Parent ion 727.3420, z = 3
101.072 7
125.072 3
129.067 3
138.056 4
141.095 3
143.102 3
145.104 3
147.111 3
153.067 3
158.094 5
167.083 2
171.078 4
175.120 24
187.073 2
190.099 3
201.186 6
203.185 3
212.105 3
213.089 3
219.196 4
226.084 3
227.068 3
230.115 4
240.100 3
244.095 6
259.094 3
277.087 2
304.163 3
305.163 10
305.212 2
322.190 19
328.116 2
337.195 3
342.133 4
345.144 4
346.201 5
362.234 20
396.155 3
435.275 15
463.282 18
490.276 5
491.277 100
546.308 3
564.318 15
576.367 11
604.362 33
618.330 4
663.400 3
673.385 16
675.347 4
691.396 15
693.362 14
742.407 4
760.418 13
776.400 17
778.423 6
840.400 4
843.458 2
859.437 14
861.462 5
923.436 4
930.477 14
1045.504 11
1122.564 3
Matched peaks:
- 175.120: y1 +R
- 322.190: y2 +F
- 435.275: y3 +I
- 564.318: y4 +E
- 693.362: y5 +E
- 840.400: y6 +M[Oxidation]
- 362.234: b1 +[iTRAQ8plex]-G
- 491.277: b2 +E
- 604.362: b3 +I
- 691.396: b4 +S
- 778.423: b5 +S
- 1122.564: b8 +TQD
- 158.094: y1-NH3
- 305.163: y2-NH3
- 546.308: y4-H2O
- 675.347: y5-H2O
- 776.400: y6-CH4SO
- 923.436: y7-CH4SO
- 673.385: b4-H2O
- 760.418: b5-H2O
- 861.462: b6-H2O
- 463.282: a2
- 576.367: a3
- 663.400: a4
- 187.073: int(DA)
- 212.105: int(TQ-H2O)
- 230.115: int(TQ)
- 244.095: int(QD)
- 259.094: int(EE)
- 277.087: int(M[Oxidation]E)
- 345.144: int(TQD)
- 101.072: Imm-Q
- 305.212: intact tag
Putative peptide: [iTRAQ8plex]-GEISSTQDAM[Oxidation]M[Oxidation]EEIFR (0.99)
Modifications: an iTRAQ 8-plex tag on the N-terminus, oxidation on M10 and oxidation on M11
Monoisotopic mass: 2179.0080 Da
Intensity explained: 76%
Cleavages seen: 12 of 15
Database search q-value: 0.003
Protein match: Bleomycin hydrolase (Blmh, P70645)
Position in protein: 203-218
Order not shown by the fragments: T6-D8, A9-M10

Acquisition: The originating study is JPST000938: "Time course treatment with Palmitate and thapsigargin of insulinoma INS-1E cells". The specimen is from Rattus rattus. Sample conditions: material: INS-1E insulinoma cells; strain: INS-1E. Enzyme used for proteolysis: trypsin. Instrument: LTQ Orbitrap Velos; fragmentation: HCD.